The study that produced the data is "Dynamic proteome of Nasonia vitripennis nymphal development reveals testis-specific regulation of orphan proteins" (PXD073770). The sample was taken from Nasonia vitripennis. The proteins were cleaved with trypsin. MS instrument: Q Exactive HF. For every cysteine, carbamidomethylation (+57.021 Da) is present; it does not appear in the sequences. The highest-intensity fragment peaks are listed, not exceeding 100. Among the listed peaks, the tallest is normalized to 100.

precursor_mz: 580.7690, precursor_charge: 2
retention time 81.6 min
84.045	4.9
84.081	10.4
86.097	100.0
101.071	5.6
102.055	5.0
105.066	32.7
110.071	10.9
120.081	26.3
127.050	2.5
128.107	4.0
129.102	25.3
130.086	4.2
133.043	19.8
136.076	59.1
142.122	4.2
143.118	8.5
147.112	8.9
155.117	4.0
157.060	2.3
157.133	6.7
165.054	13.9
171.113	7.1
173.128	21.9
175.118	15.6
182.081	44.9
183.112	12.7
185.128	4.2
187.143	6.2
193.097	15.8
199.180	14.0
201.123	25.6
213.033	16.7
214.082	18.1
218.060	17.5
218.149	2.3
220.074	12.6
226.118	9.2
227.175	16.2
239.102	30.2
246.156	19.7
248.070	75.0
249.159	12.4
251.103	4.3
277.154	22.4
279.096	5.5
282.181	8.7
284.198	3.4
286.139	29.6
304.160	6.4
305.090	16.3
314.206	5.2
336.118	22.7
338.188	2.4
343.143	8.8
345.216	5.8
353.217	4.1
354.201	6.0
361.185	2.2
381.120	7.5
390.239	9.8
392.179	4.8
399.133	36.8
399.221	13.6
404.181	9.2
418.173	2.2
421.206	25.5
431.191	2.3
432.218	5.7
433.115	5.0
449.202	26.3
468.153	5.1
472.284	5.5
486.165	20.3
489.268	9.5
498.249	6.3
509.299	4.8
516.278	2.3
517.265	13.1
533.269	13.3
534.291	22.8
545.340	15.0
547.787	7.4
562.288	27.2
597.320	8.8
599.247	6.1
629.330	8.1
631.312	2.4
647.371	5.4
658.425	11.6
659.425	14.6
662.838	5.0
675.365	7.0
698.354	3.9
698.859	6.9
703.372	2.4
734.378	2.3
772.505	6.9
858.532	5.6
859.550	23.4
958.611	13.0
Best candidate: LGDYLLSCGY (confident, 99%)
Elemental formula: C52H77N11O17S | Calculated monoisotopic mass: 1159.5220 Da | Mass error: +1.3 ppm | Share of listed intensity explained: 41% | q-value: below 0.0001 | Protein's organism: Nasonia vitripennis | Order not shown by the fragments: L1-G2
Peaks accounted for: 182.081 is y(1) +Y, 239.102 is y(2) +G, 399.133 is y(3) +C, 486.165 is y(4) +S, 599.247 is y(5) +L, 171.113 is b(2) +LG, 286.139 is b(3) +D, 449.202 is b(4) +Y, 562.288 is b(5) +L, 675.365 is b(6) +L, 381.120 is y(3)-H2O, 468.153 is y(4)-H2O, 431.191 is b(4)-H2O, 143.118 is a(2), 421.206 is a(4), 534.291 is a(5), 647.371 is a(6), 305.090 is internal SCG, 314.206 is internal LLS, 336.118 is internal GDY, 390.239 is internal YLL, 392.179 is internal DYL, 418.173 is internal LSCG, 86.097 is Imm-L/I, 133.043 is Imm-C(cam), 136.076 is Imm-Y